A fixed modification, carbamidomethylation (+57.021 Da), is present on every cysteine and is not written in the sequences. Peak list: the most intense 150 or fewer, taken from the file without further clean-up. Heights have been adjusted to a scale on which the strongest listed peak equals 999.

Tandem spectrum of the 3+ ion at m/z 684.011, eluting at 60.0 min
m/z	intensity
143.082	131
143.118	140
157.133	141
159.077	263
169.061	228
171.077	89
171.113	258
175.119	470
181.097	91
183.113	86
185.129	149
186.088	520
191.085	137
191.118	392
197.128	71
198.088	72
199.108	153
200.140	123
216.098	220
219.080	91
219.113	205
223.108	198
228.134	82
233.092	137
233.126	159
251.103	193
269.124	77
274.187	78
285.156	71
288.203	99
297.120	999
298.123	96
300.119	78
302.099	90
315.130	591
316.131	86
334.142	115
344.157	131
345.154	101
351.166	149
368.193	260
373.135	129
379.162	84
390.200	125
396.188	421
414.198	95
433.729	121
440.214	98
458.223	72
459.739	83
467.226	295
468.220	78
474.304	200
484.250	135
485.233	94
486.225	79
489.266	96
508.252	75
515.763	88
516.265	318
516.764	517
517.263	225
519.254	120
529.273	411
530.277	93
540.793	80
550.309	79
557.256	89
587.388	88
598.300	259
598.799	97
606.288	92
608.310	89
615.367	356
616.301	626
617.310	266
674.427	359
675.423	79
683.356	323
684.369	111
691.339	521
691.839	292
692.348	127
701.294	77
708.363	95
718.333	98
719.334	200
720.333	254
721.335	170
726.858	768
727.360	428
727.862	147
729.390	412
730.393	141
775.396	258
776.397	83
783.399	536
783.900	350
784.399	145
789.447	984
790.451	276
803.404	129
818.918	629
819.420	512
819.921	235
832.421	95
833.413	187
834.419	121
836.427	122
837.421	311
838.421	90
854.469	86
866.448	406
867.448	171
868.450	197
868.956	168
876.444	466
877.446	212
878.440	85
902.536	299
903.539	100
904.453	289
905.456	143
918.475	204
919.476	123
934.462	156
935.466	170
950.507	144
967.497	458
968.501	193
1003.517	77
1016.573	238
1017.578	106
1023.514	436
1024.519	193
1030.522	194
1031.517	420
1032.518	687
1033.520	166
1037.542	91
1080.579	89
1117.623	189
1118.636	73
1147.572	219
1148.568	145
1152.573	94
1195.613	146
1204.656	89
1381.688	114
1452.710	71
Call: EGQVALAGEDITHLSPQER (99%)
Chemical formula: C86H140N26O32; Theoretical neutral mass: 2049.0127 Da; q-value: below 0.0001; Protein: Amino acid/amide ABC transporter ATP-binding protein 2, HAAT family (Pden_3930, A1B902); Protein positions: 59-77; Species: Paracoccus denitrificans; Observed mass: 2049.011 Da
What each peak is: 143.12 internal VA-CO, 157.13 internal AL-CO, 159.08 a2+, 169.06 b2-H2O+, 171.11 internal VA, 175.12 y1+, 185.13 internal AL, 186.09 internal GQ, 200.14 internal QV-CO, 228.13 internal QV, 285.16 internal GQV, 297.12 b3-H2O+, 298.12 b3-H2O+ isotope, 302.10 internal GED, 315.13 b3+, 316.13 b3+ isotope, 373.14 internal AGED, 396.19 b4-H2O+, 414.20 b4+, 433.73 y7++, 467.23 b5-H2O+, 484.25 y8++, 485.23 b5+, 529.27 y4+, 530.28 y4+ isotope, 540.79 y9++, 616.30 y5+, 617.31 y5+ isotope, 691.34 y12++, 691.84 y12++ isotope, 708.36 b8-H2O+, 726.86 y13++, 727.36 y13++ isotope, 727.86 y13++ 2nd isotope, 729.39 y6+, 730.39 y6+ isotope, 783.40 y14++, 783.90 y14++ isotope, 784.40 y14++ 2nd isotope, 818.92 y15++, 819.42 y15++ isotope, 819.92 y15++ 2nd isotope, 866.45 y7+, 867.45 y7+ isotope, 868.45 y16++, 868.96 y16++ isotope, 967.50 y8+, 968.50 y8+ isotope, 1080.58 y9+, 1195.61 y10+, 1452.71 y13+
Probably co-isolated: AFGSVTWQVNEK (2+), giving 219.11 b2+, 390.20 y3+, 489.27 y4+, 803.40 y6+, 904.45 y7+, 1003.52 y8+, 1147.57 y10+

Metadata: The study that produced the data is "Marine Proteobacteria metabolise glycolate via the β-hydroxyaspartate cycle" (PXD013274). The material is from Paracoccus denitrificans PD1222. Recorded for this sample: strain: PD1222; material: cells; time: mid-exponential phase; extract: SDS lysate, tryptic peptides (SP3). The protease used was trypsin. The instrument used was Q Exactive.